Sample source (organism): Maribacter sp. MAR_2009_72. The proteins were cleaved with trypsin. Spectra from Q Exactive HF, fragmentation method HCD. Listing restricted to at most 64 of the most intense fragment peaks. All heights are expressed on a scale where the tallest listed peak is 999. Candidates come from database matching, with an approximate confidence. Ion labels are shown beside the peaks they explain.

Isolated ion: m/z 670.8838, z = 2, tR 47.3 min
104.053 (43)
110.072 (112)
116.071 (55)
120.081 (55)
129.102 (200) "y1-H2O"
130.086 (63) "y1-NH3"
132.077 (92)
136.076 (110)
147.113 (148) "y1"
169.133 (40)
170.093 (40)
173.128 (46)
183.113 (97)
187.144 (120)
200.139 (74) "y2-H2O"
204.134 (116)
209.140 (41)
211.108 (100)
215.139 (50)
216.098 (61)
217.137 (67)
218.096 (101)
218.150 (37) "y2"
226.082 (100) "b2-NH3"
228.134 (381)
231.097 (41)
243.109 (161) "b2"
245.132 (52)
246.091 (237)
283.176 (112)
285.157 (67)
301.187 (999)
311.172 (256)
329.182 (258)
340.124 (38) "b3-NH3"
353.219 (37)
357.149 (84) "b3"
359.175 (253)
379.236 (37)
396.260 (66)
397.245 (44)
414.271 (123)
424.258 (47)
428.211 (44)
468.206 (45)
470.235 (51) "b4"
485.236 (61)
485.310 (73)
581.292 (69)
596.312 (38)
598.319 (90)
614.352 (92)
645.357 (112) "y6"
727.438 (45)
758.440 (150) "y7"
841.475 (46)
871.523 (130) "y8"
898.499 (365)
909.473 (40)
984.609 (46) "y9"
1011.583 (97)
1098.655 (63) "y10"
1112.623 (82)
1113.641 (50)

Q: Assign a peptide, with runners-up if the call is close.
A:
1. NQNLLLAENIAK (0.98)

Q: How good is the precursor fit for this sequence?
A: The calculated m/z is 670.8803, so the error is +5.3 ppm.

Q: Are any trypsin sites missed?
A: None present.